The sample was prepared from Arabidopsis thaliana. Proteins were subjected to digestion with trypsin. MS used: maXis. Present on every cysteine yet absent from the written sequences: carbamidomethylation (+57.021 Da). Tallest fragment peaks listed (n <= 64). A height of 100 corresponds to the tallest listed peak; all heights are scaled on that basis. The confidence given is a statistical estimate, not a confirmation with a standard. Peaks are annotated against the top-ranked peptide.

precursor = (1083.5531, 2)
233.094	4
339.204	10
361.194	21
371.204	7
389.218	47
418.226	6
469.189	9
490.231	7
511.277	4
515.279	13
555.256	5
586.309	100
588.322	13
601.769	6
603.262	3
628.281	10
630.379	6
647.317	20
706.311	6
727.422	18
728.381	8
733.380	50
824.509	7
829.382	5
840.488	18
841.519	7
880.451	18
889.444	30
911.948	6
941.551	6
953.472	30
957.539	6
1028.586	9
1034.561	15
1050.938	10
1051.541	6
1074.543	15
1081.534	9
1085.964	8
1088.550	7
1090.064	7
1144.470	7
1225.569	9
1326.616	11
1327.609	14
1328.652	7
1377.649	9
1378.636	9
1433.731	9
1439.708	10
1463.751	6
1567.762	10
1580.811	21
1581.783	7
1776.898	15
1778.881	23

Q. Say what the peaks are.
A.
- internal-LQP, 339.204
- y(2), 361.194
- b(3)-H2O, 371.204
- b(3), 389.218
- y(4), 586.309
- b(6), 727.422
- y(5), 733.380
- b(7), 840.488
- y(6), 880.451
- y(14)^2+, 889.444
- b(8), 941.551
- y(15)^2+, 953.472
- b(9), 1028.586
- precursor-H2O^2+, 1074.543
- y(9), 1225.569
- y(10), 1326.616
- y(10) isotope, 1327.609
- b(12), 1433.731
- y(11), 1439.708
- y(12), 1567.762
- b(13), 1580.811

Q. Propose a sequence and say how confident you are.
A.
#1 FLQPLQLTSEEFFPQWR (0.99)